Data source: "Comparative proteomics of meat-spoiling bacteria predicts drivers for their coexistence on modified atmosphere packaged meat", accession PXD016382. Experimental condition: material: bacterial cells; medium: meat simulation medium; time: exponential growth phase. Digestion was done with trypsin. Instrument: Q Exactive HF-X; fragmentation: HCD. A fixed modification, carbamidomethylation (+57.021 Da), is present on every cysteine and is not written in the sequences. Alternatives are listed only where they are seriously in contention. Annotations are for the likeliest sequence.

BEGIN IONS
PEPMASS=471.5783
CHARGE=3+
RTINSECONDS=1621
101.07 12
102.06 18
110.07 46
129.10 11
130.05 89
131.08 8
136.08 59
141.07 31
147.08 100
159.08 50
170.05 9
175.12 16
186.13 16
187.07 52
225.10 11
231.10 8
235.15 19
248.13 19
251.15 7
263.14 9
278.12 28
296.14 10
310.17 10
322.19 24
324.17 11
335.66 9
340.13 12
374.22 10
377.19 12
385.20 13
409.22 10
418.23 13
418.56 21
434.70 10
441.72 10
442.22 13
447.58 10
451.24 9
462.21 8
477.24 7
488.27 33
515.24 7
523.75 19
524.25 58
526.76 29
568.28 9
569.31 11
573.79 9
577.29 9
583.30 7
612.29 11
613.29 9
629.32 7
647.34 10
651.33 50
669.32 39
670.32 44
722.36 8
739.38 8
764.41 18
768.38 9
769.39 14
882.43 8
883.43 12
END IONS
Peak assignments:
mz,ion
101.07,Imm-Q
110.07,Imm-H
130.05,y1-NH3
147.08,y1
231.10,y2-NH3
248.13,y2
296.14,internal AHS
322.19,b3
340.13,internal HSD
409.22,b4
524.25,b5
526.76,b10(2+)
583.30,b11(2+)
722.36,b7
Shortlist:
  LAHSDPTKSDITQ: 99%
PTMs: none
Elemental formula: C59H97N17O23
Monoisotopic mass: 1411.6943 Da
Share of listed intensity explained: 34%
Bond coverage: 7 of 12
Precursor neutral mass: 1411.713 Da
Order not fixed by the main ion series: L1-H3, P6-T7, K8-D10